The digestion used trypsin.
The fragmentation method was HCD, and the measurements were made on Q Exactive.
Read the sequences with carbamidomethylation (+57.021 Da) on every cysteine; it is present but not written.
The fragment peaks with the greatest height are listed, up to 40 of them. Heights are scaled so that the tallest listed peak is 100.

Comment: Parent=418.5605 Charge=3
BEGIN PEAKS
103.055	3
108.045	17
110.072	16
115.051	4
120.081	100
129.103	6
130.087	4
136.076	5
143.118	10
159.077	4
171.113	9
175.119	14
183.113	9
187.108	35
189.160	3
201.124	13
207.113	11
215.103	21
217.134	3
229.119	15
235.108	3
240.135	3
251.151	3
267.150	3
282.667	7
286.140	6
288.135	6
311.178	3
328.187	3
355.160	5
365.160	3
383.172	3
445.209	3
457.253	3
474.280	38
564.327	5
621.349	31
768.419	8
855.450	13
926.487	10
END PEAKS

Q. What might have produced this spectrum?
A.
- IDVASFFGK(gg)R - 99%

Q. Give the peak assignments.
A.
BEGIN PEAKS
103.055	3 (?)
108.045	17 (?)
110.072	16 (?)
115.051	4 (?)
120.081	100 (imm(F))
129.103	6 (?)
130.087	4 (?)
136.076	5 (?)
143.118	10 (internal VA-CO)
159.077	4 (internal AS)
171.113	9 (internal VA)
175.119	14 (y1)
183.113	9 (?)
187.108	35 (internal DV-CO)
189.160	3 (?)
201.124	13 (a2)
207.113	11 (internal SF-CO)
215.103	21 (internal DV)
217.134	3 (?)
229.119	15 (b2)
235.108	3 (internal SF)
240.135	3 (?)
251.151	3 (?)
267.150	3 (?)
282.667	7 (?)
286.140	6 (internal DVA)
288.135	6 (?)
311.178	3 (y4++)
328.187	3 (b3)
355.160	5 (?)
365.160	3 (?)
383.172	3 (?)
445.209	3 (?)
457.253	3 (y3-NH3)
474.280	38 (y3)
564.327	5 (?)
621.349	31 (y4)
768.419	8 (y5)
855.450	13 (y6)
926.487	10 (y7)
END PEAKS

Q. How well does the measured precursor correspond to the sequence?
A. m/z (calc) = 418.5594; error = +2.6 ppm.